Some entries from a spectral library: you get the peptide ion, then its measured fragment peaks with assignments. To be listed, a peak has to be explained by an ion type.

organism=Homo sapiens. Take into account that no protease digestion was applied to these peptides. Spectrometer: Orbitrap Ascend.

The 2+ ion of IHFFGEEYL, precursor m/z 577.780
110.07: 4 Imm-H
120.08: 46 Imm-F
132.10: 13 y1
136.08: 79 Imm-Y
251.15: 16 b2
295.16: 19 y2
334.14: 4 internal FGE
398.22: 19 b3
545.29: 6 b4
569.26: 4 prec-NH3(2+)
602.31: 8 b5
731.35: 19 b6
832.40: 14 a7
842.38: 7 b7-H2O
860.39: 100 b7
995.46: 8 a8
1023.46: 45 b8
Assignment confidence: very strong

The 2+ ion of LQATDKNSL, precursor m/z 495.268
132.10: 3 y1
214.16: 3 a2
219.13: 7 y2
225.12: 19 b2-NH3
242.15: 44 b2
244.13: 8 internal DK
313.19: 8 b3
416.21: 8 internal ATDK
420.71: 3 b8-H2O(2+)
438.72: 5 y8(2+)
459.22: 2 internal TDKN
461.27: 8 y4
486.26: 2 prec-H2O(2+)
576.30: 12 y5
660.32: 4 y6-NH3
677.35: 27 y6
730.37: 15 y7-H2O
731.36: 22 y7-NH3
748.38: 100 y7
771.40: 2 b7
840.43: 3 b8-H2O
841.41: 12 b8-NH3
858.43: 40 b8
859.42: 30 y8-NH3
876.44: 3 y8
Assignment confidence: very strong

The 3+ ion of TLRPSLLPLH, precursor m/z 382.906
110.07: 28 Imm-H
156.08: 100 y1
183.61: 6 y3(2+)
187.14: 18 a2
269.16: 15 y2
366.21: 36 y3
371.24: 9 b3
523.33: 6 y9(2+)
537.32: 10 b5-H2O
555.32: 35 b5
640.41: 49 a6
650.39: 7 b6-H2O
668.41: 77 b6
Assignment confidence: very strong

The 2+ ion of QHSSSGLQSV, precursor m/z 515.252
110.07: 15 Imm-H
118.09: 14 y1
187.11: 11 y2-H2O
205.12: 96 y2
248.11: 6 b2-H2O
249.10: 20 b2-NH3
266.12: 7 b2
315.17: 19 y3-H2O
316.15: 7 y3-NH3
333.18: 6 y3
340.16: 6 b7-H2O(2+)
349.17: 21 b7(2+)
413.19: 9 b8(2+)
566.23: 17 b6-H2O
567.21: 16 b6-NH3
584.24: 55 b6
669.33: 13 a7
679.31: 40 b7-H2O
697.33: 100 b7
807.37: 30 b8-H2O
808.36: 27 b8-NH3
825.39: 84 b8
894.41: 34 b9-H2O
912.42: 11 b9
Assignment confidence: very strong

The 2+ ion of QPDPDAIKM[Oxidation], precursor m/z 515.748
166.05: 65 y1
208.11: 14 b2-H2O
209.09: 29 b2-NH3
294.15: 68 y2
324.12: 15 b3-NH3
328.11: 14 internal DPD
407.24: 17 y3
478.27: 17 y4
535.22: 17 b5-H2O
536.20: 39 b5-NH3
593.30: 18 y5
606.25: 12 b6-H2O
607.23: 27 b6-NH3
690.35: 100 y6
719.34: 38 b7-H2O
805.37: 22 y7
847.43: 32 b8-H2O
Assignment confidence: very strong